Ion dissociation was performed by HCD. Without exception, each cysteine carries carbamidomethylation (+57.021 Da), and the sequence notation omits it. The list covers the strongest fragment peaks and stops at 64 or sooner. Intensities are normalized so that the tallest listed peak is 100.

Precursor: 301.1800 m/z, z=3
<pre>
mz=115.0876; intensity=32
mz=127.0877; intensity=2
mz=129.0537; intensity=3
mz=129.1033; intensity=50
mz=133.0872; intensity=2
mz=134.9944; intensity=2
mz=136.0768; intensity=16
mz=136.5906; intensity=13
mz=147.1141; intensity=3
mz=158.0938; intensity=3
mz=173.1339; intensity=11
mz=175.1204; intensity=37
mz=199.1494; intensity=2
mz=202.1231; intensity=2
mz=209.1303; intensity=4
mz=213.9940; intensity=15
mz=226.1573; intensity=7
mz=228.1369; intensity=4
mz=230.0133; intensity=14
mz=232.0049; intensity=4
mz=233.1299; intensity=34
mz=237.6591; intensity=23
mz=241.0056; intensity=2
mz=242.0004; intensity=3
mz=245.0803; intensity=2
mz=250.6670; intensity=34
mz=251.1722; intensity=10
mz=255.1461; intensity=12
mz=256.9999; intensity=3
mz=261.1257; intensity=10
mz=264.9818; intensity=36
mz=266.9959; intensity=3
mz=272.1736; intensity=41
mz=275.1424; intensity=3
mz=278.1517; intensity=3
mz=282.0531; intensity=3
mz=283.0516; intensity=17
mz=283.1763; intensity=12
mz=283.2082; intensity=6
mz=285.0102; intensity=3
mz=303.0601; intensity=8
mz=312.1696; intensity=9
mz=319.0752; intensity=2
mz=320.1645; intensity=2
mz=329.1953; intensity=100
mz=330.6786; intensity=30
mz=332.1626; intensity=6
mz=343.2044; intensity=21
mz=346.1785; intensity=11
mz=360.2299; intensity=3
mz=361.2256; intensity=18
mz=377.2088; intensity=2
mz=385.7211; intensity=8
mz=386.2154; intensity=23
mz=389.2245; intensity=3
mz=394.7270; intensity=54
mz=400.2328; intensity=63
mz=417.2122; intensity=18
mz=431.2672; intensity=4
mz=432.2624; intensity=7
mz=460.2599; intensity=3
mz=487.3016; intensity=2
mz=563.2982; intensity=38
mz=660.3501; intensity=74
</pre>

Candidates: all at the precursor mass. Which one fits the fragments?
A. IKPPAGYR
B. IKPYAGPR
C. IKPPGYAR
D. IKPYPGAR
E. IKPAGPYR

B = IKPYAGPR.

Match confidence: high
Labelled peaks: y1 (175.1204) | y2 (272.1736) | y2++ (136.5906) | y3 (329.1953) | y4 (400.2328) | y5 (563.2982) | y6 (660.3501) | y6++ (330.6786) | y7++ (394.7270) | y1-NH3 (158.0938) | y2-NH3 (255.1461) | y3-NH3 (312.1696) | y7-NH3++ (386.2154) | internal KP (226.1573) | internal PY-CO (233.1299) | internal PY (261.1257) | internal PYA (332.1626) | internal KPYA (460.2599) | immonium Y (136.0768)